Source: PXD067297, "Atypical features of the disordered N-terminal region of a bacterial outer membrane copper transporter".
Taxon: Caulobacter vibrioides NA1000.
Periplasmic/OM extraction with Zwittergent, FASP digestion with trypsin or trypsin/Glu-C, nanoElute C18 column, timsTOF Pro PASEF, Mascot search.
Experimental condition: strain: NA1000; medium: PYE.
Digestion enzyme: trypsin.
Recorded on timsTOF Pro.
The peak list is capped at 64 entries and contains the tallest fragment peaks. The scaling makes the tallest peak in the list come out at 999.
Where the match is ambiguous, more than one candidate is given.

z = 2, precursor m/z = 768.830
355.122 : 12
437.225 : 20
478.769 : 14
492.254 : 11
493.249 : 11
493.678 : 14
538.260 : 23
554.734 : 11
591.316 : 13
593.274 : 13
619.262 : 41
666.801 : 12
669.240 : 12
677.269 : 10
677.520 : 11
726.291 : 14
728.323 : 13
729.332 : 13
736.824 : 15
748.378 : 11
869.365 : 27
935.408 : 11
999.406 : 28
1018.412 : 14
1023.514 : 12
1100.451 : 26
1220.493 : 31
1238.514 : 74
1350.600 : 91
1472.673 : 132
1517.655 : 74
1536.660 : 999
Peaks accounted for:
999.406 → y9
1100.451 → y10 +T
619.262 → y11²⁺ +H
1350.600 → y12 +I
538.260 → b5
1018.412 → b9
935.408 → y9-CH4SO
1220.493 → y11-NH3
666.801 → y12-H2O²⁺
1536.660 → precursor
Rank 1: GEIHTM[+15.9949]SMDGGVMR 50% or GEIHTMSM[+15.9949]DGGVMR 30% or GEIHTMSMDGGVM[+15.9949]R 10%
The fragments leave the site open.
Species: Caulobacter vibrioides | Measured neutral mass: 1535.645 Da